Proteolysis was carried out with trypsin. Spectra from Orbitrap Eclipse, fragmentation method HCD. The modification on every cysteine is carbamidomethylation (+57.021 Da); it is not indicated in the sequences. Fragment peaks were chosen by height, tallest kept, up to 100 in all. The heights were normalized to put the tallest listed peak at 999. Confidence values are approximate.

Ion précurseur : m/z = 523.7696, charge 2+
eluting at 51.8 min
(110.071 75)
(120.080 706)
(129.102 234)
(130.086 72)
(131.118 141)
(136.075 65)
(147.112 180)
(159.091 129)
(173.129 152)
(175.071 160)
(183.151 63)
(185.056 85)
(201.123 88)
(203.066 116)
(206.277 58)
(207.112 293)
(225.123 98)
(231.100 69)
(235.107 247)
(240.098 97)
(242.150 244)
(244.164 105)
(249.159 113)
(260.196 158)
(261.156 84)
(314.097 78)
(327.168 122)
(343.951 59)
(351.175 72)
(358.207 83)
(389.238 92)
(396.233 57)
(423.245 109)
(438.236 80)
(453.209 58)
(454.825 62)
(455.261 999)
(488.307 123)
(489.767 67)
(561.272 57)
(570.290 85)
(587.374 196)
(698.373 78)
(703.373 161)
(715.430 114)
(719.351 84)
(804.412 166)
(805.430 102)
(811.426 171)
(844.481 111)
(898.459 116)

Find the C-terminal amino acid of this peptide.
Lysine, i.e. K.

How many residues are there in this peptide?
Peptide length = 9 residues.

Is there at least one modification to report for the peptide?
No, none to report.

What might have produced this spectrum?
* DSEQVVELK (0.99)

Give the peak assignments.
147.112 (y1 +K), 260.196 (y2 +L), 389.238 (y3 +E), 488.307 (y4 +V), 587.374 (y5 +V), 715.430 (y6 +Q), 844.481 (y7 +E), 203.066 (b2 +DS), 129.102 (y1-H2O), 130.086 (y1-NH3), 185.056 (b2-H2O), 314.097 (b3-H2O), 175.071 (a2)

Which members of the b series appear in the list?
b2.

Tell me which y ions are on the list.
y1, y2, y3, y4, y5, y6 and y7.

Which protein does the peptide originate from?
General vesicular transport factor p115 (Uso1, A0A9J7F096), residues 790 to 798; the same sequence is also encoded elsewhere (other genes: 2).